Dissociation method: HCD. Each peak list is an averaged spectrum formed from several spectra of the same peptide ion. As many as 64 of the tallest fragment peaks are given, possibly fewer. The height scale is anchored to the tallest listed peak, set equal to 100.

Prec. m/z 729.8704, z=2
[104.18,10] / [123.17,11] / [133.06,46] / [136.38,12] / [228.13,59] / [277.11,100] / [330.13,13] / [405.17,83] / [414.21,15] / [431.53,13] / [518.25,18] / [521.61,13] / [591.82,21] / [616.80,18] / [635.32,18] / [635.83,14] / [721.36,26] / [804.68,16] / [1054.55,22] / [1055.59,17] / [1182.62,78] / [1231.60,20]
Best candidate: VQWKVDNALQSGN, very high
Modifications: none
Matched intensity: 81%
Bond coverage: 7 of 12
Order not shown by the fragments: V1-Q2, K4-A8
Identified fragments: [(277.11, "y3+"), (405.17, "y4+"), (1182.62, "b10+"), (228.13, "b2+"), (133.06, "y1+"), (721.36, "parent-NH3++"), (1054.55, "b9+"), (591.82, "b10++"), (1231.60, "y11+"), (518.25, "y5+"), (635.32, "b11++"), (414.21, "b3+"), (635.83, "b11++ M+1")]